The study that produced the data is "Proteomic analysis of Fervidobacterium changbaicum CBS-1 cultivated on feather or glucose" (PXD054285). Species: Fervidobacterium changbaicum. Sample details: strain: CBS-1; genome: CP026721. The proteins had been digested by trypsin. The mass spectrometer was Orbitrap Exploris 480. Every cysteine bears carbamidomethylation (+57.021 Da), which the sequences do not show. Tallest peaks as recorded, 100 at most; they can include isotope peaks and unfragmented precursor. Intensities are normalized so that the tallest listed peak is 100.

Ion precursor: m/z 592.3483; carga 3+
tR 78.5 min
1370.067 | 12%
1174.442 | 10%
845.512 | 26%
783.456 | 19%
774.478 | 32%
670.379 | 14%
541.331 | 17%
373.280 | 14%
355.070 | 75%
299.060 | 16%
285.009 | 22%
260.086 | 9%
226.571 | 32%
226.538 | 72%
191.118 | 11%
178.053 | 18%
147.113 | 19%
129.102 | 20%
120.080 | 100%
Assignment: LEKGIELFASNSILIK, probability 90%
Mods: none; Formula: C82H139N19O24; Calculated mass: 1774.0240 Da; Share of listed intensity explained: 48%; Bonds covered: 7 of 15; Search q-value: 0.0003; Precursor neutral mass: 1774.023 Da
Identified fragments: 120.080 F immonium | 129.102 y1-18 | 147.113 y1 | 373.280 y3 | 541.331 b5 | 670.379 b6 | 774.478 y7 | 783.456 b7 | 845.512 y8